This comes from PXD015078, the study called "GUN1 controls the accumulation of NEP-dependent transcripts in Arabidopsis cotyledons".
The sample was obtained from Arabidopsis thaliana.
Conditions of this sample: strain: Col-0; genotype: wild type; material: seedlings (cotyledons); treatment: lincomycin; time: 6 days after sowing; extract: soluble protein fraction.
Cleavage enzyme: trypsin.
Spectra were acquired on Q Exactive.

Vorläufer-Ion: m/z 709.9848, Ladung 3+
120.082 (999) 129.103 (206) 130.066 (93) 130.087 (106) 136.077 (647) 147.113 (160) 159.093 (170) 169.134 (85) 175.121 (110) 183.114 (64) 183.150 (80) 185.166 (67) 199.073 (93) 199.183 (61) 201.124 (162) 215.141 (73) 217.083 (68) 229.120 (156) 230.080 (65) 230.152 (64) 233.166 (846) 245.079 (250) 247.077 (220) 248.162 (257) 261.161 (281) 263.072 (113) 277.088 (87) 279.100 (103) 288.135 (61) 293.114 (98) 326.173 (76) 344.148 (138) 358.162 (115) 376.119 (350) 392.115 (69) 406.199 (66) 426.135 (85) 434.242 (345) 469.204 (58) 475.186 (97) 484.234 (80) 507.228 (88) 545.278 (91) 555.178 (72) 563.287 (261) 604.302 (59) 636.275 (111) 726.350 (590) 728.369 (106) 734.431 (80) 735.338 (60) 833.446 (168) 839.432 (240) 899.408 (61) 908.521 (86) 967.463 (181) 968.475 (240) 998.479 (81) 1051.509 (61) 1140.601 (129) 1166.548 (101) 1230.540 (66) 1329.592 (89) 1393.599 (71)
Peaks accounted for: {"147.113": "y1", "248.162": "y2", "434.242": "y3", "563.287": "y4", "726.350": "y5", "839.432": "y6", "968.475": "y7", "1230.540": "y9", "1393.599": "y10", "261.161": "b2", "507.228": "b4", "636.275": "b5", "735.338": "b6", "129.103": "y1-H2O", "130.087": "y1-NH3", "230.152": "y2-H2O", "545.278": "y4-H2O", "1051.509": "y8-CH4SO", "1166.548": "y9-CH4SO", "233.166": "a2", "201.124": "internal EV-CO", "217.083": "internal DE-CO", "229.120": "internal EV", "245.079": "internal DE", "247.077": "internal MD", "263.072": "internal DM[+15.9949]", "277.088": "internal M[+15.9949]E", "279.100": "internal YD", "288.135": "internal WT", "293.114": "internal YE", "344.148": "internal DEV", "376.119": "internal MDE", "392.115": "internal DM[+15.9949]E", "406.199": "internal ELY", "426.135": "internal YDM[+15.9949]", "475.186": "internal MDEV", "555.178": "internal YDM[+15.9949]E", "120.082": "Imm-F", "136.077": "Imm-Y", "159.093": "Imm-W"}
Peptide matches: {"FIMDEVYDM[+15.9949]ELYEWTK": "firm, 99%"}
Modified residues: oxidation on M9; Formula: C98H138N18O31S2; Theoretical neutral mass: 2126.9217 Da; Precursor error: +5.1 ppm; Explained intensity: 79%; Observed mass: 2126.933 Da